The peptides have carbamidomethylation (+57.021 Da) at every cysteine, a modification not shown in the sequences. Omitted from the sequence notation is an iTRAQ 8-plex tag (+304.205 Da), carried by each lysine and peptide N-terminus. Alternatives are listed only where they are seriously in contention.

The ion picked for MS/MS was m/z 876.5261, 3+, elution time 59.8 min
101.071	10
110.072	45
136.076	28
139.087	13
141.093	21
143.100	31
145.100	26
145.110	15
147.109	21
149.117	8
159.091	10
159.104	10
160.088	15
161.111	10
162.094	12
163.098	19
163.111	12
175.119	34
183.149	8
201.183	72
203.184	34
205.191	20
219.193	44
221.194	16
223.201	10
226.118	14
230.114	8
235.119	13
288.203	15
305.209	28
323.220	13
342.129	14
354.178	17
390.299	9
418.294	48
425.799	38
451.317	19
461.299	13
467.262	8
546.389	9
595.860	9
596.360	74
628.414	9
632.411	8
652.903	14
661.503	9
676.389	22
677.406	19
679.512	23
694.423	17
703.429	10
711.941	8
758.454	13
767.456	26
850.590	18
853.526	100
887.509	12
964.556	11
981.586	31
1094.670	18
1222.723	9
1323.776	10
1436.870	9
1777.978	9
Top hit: LKPEDITQIQPQQLVLR (firm, 99%)
Formula: C104[13C]14H203N31[15N]2O33; Theoretical neutral mass: 2626.5631 Da; Matched intensity: 46%; Protein match: Integrin beta-1 (ITGB1, P05556); Residues: 106-122; Stretches of unproven order: P3-D5, P11-Q12, Q13-V15
Annotation: imm. Q = 101.071 | y1 = 175.119 | int(QP) = 226.118 | int(TQ) = 230.114 | y2 = 288.203 | int(PED) = 342.129 | int(QPQ) = 354.178 | a1 = 390.299 | b1 = 418.294 | b2++ = 425.799 | int(QIQP) = 467.262 | b5++ = 596.360 | y5 = 628.414 | b6++ = 652.903 | b7-H2O++ = 694.423 | b7++ = 703.429 | b8-H2O++ = 758.454 | b8++ = 767.456 | b2 = 850.590 | y7 = 853.526 | y8-NH3 = 964.556 | y8 = 981.586 | y9 = 1094.670 | y10 = 1222.723 | y11 = 1323.776 | y12 = 1436.870 | y15 = 1777.978

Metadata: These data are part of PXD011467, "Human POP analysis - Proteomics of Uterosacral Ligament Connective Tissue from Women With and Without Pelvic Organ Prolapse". Organism: Homo sapiens. Sample details: material: uterosacral ligament connective tissue. Proteolysis was carried out with trypsin. Spectra were acquired on Q Exactive.